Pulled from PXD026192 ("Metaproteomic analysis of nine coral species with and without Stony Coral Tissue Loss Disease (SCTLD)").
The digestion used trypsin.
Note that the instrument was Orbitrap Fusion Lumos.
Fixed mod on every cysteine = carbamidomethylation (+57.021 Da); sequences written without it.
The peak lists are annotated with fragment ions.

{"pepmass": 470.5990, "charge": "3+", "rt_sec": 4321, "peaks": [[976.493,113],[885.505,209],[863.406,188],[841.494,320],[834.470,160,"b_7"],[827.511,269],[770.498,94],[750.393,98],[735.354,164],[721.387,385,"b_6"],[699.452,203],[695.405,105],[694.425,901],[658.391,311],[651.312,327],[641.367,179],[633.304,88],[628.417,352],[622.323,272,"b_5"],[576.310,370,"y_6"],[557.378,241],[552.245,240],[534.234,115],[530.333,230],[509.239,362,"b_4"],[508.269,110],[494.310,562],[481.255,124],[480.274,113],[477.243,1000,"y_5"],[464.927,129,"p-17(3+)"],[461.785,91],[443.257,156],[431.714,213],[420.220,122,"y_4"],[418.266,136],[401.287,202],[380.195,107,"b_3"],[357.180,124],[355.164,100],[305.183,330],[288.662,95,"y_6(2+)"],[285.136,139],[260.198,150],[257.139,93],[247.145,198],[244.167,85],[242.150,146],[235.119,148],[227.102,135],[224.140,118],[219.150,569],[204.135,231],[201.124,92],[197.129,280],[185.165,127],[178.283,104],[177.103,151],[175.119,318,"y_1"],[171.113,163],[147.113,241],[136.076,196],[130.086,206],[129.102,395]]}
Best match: EIHEIVLVGGSTR (high, 98%)
Modifications: none
Theoretical neutral mass: 1408.7674 Da
Explained intensity: 23%
Bond coverage: 8 of 12